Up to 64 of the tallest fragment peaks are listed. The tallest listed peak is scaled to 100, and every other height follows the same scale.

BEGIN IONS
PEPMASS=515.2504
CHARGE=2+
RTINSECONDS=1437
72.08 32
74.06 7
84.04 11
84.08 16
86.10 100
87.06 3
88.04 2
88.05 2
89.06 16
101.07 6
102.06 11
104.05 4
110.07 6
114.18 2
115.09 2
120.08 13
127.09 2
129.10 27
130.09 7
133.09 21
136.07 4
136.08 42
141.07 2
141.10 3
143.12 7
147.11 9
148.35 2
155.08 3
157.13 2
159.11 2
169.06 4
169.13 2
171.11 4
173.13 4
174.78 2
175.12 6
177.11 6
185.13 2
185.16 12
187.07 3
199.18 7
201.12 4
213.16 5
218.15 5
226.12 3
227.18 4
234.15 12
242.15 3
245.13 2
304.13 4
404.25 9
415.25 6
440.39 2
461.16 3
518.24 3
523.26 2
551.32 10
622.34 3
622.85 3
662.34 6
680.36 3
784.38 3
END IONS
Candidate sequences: {"EGYEFAVSK": "99%"}
Mods: none | Chemical formula: C47H68N10O16 | Intensity explained: 42% | Bonds covered: 6 of 8 | Source protein: Large ribosomal subunit assembly factor BipA (typA, B0M938) | Residues: 379-387 | Measured neutral mass: 1028.486 Da | Order taken from the database: E1-G2, A6-V7
Peak labels: y1 = 147.11, y2 = 234.15, y4 = 404.25, y5 = 551.32, y6 = 680.36, b2 = 187.07, y1-H2O = 129.10, y1-NH3 = 130.09, y6-H2O = 662.34, b2-H2O = 169.06, b4-H2O = 461.16, a1 = 102.06, immonium V = 72.08, immonium E-H2O = 84.04, immonium K-NH3 = 84.08, immonium F = 120.08, immonium Y = 136.08

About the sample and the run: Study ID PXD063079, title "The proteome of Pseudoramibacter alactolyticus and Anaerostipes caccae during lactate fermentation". The study's record names Anaerostipes caccae and Pseudoramibacter alactolyticus. Conditions of this sample: material: cells; time: mid-exponential phase. Digestion: trypsin. For these measurements the instrument was Q Exactive and fragmentation was done by HCD.